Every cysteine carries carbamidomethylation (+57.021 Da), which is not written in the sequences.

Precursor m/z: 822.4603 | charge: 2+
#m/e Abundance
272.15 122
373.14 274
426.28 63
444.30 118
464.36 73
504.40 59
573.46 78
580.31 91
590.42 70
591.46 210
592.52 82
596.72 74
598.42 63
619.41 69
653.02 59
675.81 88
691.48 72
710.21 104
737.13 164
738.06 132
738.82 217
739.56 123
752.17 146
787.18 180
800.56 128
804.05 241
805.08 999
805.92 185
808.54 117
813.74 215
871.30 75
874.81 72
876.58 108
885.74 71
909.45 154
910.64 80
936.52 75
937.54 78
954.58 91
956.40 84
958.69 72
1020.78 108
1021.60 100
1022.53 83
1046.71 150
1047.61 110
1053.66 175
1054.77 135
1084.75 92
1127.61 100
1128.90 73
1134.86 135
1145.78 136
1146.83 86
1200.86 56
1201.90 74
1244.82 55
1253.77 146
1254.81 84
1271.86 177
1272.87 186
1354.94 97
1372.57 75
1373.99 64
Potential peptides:
* ATVQVVDLQVFATPR - 99%
Modified residues: none | Chemical formula: C74H122N20O22 | Calculated mass: 1642.9043 Da | Mass error: +1.1 ppm | Share of listed intensity explained: 42% | Bonds covered: 8 of 14 | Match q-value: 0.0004 | Precursor neutral mass: 1642.906 Da | Order not shown by the fragments: T2-Q4, D7-Q9, T13-R15
Peak labels:
* 272.15 = y2 or b3
* 373.14 = y3
* 426.28 = y4-H2O
* 444.30 = y4
* 580.31 = b6-H2O
* 591.46 = y5
* 592.52 = y5 13C
* 598.42 = b6
* 787.18 = y14 2+
* 800.56 = y7-H2O
* 808.54 = b8-H2O
* 813.74 = p-H2O 2+
* 936.52 = b9-H2O
* 937.54 = b9-NH3
* 954.58 = b9
* 1046.71 = y9
* 1047.61 = y9 13C
* 1053.66 = b10
* 1054.77 = b10 13C
* 1127.61 = y10-H2O
* 1145.78 = y10
* 1146.83 = y10 13C
* 1200.86 = b11
* 1244.82 = y11
* 1253.77 = b12-H2O
* 1254.81 = b12-H2O 13C
* 1271.86 = b12
* 1354.94 = b13-H2O or y12-H2O

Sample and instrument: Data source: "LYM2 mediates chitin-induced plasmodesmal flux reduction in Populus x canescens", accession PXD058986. Taxonomy: Populus tremula x Populus alba. The study asks whether poplar LYM2 paralogs and PcLYM2-2 splice variants are made as proteins and bind chitin. Leaf protein extracts of soil-grown grey poplar were enriched on chitin magnetic beads, and the pull-downs were separated by SDS-PAGE, digested in-gel and analysed by LC-MS/MS; there is no control group. The sample: strain: INRA 717-1B4; material: leaf; extract: chitin bead affinity pull-down, SDS-PAGE gel slice in-gel tryptic digest. Peptides were produced with trypsin as the protease. Recorded on LTQ Orbitrap Velos. Fragment tolerance: 0.5 m/z.